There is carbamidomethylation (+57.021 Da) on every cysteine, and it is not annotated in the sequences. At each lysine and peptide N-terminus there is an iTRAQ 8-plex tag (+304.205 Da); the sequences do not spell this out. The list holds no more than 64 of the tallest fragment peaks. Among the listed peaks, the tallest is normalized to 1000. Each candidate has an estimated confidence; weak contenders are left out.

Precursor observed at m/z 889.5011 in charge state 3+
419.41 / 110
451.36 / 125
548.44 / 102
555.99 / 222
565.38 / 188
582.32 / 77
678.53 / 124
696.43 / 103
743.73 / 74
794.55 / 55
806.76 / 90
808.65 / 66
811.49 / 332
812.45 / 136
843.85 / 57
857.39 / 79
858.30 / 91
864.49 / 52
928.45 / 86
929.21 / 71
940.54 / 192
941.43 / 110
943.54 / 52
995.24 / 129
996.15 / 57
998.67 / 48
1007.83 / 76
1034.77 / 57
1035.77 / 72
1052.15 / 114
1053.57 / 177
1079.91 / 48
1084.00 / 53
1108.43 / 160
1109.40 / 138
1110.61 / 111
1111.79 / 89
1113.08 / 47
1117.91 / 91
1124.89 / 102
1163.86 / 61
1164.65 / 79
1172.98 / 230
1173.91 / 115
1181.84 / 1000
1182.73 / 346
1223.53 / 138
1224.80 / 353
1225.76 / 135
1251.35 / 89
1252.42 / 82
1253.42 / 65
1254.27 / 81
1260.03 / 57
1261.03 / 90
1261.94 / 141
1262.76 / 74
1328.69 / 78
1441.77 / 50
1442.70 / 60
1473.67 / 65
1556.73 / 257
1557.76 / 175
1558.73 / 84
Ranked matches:
1. NYNDELQFLDKINK (confident)
Molecular formula: C99[13C]21H192N29[15N]3O35; Monoisotopic mass: 2665.4843 Da; Error: -1.1 ppm; Intensity explained: 55%; Bond coverage: 13 of 13; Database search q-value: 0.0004; From protein: RNA-splicing ligase RtcB homolog (Rtcb, Q6AYT3); Protein positions: 4-17; Precursor neutral mass: 2665.481 Da; Order not shown by the fragments: none
Annotation: b7 1181.84, b7 isotope 1182.73, b4 811.49, b10 1556.73, y4++ 555.99, b5 940.54, y2 565.38, b6 1053.57, b10 isotope 1557.76, b4 isotope 812.45, b11++ 995.24, y1 451.36, y3 678.53, b1 419.41, b5 isotope 941.43, b3 696.43, y13++ 1124.89, y2-NH3 548.44, y10++ 928.45, b7-NH3 1164.65, b8 1328.69, b2 582.32, y7++ 743.73, b4-NH3 794.55, b9 1441.77

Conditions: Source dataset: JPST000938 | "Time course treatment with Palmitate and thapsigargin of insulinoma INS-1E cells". Taxonomy: Rattus rattus. Conditions of this sample: material: INS-1E insulinoma cells; strain: INS-1E. Protein cleavage by trypsin. Instrument used: LTQ Orbitrap Velos. Fragmentation used: CID. Fragments were measured at unit resolution, so match them within 0.5 m/z.